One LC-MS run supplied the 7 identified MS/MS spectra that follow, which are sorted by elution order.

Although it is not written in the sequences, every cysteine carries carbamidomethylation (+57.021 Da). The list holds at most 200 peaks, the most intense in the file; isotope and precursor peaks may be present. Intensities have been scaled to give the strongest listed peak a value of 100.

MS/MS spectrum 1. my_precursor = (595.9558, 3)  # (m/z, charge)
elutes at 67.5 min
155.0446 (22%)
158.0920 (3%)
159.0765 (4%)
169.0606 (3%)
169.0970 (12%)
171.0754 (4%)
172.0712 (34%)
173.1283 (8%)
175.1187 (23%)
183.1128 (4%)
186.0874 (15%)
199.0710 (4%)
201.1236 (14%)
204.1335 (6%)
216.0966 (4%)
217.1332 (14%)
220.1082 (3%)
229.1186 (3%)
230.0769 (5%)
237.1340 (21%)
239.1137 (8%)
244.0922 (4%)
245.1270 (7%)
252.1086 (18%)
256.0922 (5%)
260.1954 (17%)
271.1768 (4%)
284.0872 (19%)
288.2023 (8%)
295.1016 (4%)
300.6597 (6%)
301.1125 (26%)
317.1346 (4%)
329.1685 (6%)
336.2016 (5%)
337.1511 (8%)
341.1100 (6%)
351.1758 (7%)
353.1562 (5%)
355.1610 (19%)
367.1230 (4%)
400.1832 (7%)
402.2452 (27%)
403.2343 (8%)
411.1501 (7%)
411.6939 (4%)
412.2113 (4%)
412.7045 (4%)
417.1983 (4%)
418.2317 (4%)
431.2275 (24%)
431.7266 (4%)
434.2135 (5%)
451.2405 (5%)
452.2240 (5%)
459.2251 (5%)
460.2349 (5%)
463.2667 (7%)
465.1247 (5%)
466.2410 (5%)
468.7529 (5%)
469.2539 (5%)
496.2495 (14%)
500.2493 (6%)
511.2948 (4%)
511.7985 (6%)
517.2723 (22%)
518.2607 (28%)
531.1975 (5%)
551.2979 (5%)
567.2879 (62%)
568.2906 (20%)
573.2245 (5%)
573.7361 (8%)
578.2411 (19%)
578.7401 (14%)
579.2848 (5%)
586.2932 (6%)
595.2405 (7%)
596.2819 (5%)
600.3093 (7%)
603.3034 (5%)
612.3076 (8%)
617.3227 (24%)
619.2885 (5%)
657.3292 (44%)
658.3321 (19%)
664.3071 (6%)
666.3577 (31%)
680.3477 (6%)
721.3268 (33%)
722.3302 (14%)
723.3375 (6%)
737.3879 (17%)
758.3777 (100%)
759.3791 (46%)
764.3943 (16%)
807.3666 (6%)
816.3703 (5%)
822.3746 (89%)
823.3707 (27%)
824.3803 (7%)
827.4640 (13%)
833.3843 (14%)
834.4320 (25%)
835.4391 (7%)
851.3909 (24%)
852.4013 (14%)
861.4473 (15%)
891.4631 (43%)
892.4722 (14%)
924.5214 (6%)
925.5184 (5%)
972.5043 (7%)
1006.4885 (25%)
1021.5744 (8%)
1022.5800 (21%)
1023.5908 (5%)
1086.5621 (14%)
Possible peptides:
1. GNEVVHNTITGM[+15.9949]DNIR (near certain)
Chemical formula: C72H120N24O27S
What each peak is:
175.1187,y1 +R
288.2023,y2 +I
402.2452,y3 +N
517.2723,y4 +D
664.3071,y5 +M[+15.9949]
721.3268,y6 +G
822.3746,y7 +T
411.6939,y7++
172.0712,b2 +GN
301.1125,b3 +E
400.1832,b4 +V
851.3909,b8
158.0920,y1-NH3
271.1768,y2-NH3
500.2493,y4-NH3
600.3093,y5-CH4SO
657.3292,y6-CH4SO
758.3777,y7-CH4SO
459.2251,y8-H2O++
972.5043,y9-CH4SO
155.0446,b2-NH3
284.0872,b3-NH3
619.2885,b6-NH3
833.3843,b8-H2O
417.1983,b8-H2O++
336.2016,internal VVH
351.1758,internal VHN
353.1562,internal HNT
452.2240,internal VHNT
466.2410,internal HNTI
658.3321,y6-CH4SO M+1
722.3302,y6 M+1
723.3375,y6 M+2
759.3791,y7-CH4SO M+1
823.3707,y7 M+1
824.3803,y7 M+2
852.4013,b8 M+1

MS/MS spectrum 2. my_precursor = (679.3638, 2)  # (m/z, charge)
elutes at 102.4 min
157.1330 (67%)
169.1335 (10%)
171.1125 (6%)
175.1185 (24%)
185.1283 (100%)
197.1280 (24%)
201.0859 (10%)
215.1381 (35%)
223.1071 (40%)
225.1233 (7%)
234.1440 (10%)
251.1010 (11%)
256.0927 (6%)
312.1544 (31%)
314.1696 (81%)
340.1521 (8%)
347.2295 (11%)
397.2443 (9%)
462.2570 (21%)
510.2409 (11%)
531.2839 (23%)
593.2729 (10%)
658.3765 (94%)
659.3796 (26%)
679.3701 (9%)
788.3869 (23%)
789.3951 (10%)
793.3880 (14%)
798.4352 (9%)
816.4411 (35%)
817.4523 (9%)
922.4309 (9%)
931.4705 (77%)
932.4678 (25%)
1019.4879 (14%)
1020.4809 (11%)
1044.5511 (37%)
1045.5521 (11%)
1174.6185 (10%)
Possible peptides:
1. LAEIDGTPVDLSK (near certain)
Chemical formula: C59H100N14O22
What each peak is:
234.1440,y2 +SK
347.2295,y3 +L
462.2570,y4 +D
658.3765,y6 +PV
816.4411,y8 +GT
931.4705,y9 +D
1044.5511,y10 +I
185.1283,b2 +LA
314.1696,b3 +E
798.4352,y8-H2O
157.1330,a2
169.1335,internal PV-CO
197.1280,internal PV
201.0859,internal AE
312.1544,internal PVD
659.3796,y6 M+1
932.4678,y9 M+1
1045.5521,y10 M+1

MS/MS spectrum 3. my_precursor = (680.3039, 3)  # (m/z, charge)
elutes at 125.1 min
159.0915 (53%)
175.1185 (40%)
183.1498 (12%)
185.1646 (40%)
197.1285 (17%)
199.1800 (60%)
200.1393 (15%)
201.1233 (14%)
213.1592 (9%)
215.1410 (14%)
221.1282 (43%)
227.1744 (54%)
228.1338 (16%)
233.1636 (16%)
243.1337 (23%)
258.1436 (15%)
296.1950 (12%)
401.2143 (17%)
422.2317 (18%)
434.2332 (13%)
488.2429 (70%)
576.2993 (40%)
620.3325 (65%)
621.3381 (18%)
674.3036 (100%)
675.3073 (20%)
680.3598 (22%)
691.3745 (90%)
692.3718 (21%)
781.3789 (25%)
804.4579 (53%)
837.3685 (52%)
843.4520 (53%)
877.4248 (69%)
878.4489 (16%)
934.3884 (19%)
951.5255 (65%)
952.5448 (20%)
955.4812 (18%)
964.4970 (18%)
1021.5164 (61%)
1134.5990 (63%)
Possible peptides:
1. IDTAELGDSWNYGESPER (very likely)
Chemical formula: C87H127N23O34
What each peak is:
175.1185,y1 +R
401.2143,y3 +PE
488.2429,y4 +S
674.3036,y6 +GE
837.3685,y7 +Y
934.3884,y8-NH3
201.1233,a2
159.0915,imm W
675.3073,y6 M+1
Further peaks fit a co-eluting peptide: NIAQHAQNPLFIASVSATR (3+, m/z 680.03): b2 228.1338, y4 434.2332, y6 620.3325, y8 804.4579, b8 877.4248, y9 951.5255

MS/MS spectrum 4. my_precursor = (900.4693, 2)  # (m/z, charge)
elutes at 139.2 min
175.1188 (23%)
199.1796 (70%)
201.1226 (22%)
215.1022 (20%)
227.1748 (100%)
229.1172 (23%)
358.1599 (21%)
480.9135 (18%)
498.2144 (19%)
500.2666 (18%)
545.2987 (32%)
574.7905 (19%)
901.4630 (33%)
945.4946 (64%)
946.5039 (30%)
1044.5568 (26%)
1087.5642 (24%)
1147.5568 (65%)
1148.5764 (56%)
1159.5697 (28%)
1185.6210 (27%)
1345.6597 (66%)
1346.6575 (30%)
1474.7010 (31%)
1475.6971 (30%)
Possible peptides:
1. ILVEGEDVTALDAEGLR (very likely)
Chemical formula: C77H130N20O29
What each peak is:
175.1188,y1 +R
545.2987,y5
945.4946,y9
1044.5568,y10 +V
1345.6597,y13 +GED
1474.7010,y14 +E
227.1748,b2 +IL
199.1796,a2
201.1226,internal VT
215.1022,internal DV
229.1172,internal VE
946.5039,y9 M+1
1346.6575,y13 M+1
1475.6971,y14 M+1

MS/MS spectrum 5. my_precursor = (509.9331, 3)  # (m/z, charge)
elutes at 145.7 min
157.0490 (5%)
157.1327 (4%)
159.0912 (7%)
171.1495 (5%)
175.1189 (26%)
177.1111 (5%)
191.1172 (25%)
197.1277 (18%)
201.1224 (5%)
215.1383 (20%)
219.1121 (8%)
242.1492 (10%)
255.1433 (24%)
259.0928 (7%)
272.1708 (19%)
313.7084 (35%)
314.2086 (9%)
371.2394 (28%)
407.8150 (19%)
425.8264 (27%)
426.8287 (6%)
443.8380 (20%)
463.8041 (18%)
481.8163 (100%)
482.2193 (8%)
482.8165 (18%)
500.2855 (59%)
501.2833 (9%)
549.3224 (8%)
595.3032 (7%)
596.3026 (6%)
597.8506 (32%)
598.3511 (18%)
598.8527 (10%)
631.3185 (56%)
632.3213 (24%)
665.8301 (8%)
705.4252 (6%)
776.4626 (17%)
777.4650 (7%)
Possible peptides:
1. EELQLANVMEVPR (near certain)
Chemical formula: C65H110N18O22S
What each peak is:
175.1189,y1 +R
272.1708,y2 +P
371.2394,y3 +V
500.2855,y4 +E
631.3185,y5 +M
259.0928,b2 +EE
255.1433,y2-NH3
482.2193,b4-H2O
595.3032,b5-H2O
632.3213,y5 M+1

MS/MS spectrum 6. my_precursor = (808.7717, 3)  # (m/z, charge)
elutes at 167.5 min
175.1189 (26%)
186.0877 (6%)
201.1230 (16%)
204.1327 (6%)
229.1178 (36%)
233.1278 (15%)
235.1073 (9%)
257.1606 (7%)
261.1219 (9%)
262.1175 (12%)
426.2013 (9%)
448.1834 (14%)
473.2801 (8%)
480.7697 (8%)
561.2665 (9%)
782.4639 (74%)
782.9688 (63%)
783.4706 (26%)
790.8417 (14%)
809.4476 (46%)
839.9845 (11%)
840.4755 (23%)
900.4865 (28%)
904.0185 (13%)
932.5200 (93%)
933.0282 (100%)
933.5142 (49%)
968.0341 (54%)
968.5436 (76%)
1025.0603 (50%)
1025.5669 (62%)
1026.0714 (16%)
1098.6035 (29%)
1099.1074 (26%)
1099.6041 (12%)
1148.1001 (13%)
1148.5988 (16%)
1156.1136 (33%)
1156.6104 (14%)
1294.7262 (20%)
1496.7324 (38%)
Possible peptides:
1. IDFNAGQDIRPLLAGEQLAQVR (near certain)
Chemical formula: C106H174N32O33
What each peak is:
175.1189,y1 +R
473.2801,y4 +AQV
900.4865,y8
1294.7262,y12
782.4639,y14++ +IR
839.9845,y15++ +D
904.0185,y16++ +Q
932.5200,y17++ +G
968.0341,y18++ +A
1025.0603,y19++ +N
1098.6035,y20++ +F
1156.1136,y21++ +D
229.1178,b2 +ID
561.2665,b5 +FNA
257.1606,y2-NH3
201.1230,a2
186.0877,internal NA
262.1175,internal FN
448.1834,internal DFNA
782.9688,y14++ M+1
783.4706,y14++ M+2
933.0282,y17++ M+1
968.5436,y18++ M+1
1025.5669,y19++ M+1
1026.0714,y19++ M+2
1099.1074,y20++ M+1
1099.6041,y20++ M+2
1156.6104,y21++ M+1

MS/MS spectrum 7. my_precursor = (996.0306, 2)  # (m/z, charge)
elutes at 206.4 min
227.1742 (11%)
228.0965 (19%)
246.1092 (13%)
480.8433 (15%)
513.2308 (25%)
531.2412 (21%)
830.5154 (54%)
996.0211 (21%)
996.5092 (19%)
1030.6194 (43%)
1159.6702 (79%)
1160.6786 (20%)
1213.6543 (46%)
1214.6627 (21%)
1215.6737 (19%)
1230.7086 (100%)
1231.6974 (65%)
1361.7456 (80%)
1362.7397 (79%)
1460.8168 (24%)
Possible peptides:
1. TGSLGDVMAESITAALTVVR (very likely)
Chemical formula: C84H147N23O30S
What each peak is:
830.5154,y8
1030.6194,y10 +SI
1159.6702,y11 +E
1230.7086,y12 +A
1361.7456,y13 +M
1460.8168,y14 +V
246.1092,b3 +TGS
531.2412,b6 +LGD
228.0965,b3-H2O
513.2308,b6-H2O
1160.6786,y11 M+1
1362.7397,y13 M+1

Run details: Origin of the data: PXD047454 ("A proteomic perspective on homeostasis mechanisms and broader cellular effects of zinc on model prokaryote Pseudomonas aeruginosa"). The sample was obtained from Pseudomonas aeruginosa PAO1. Sample details: material: cells; medium: M9 minimal medium; time: 16 h (mid-log phase). Proteolysis: trypsin. The mass spectrometer was Q Exactive.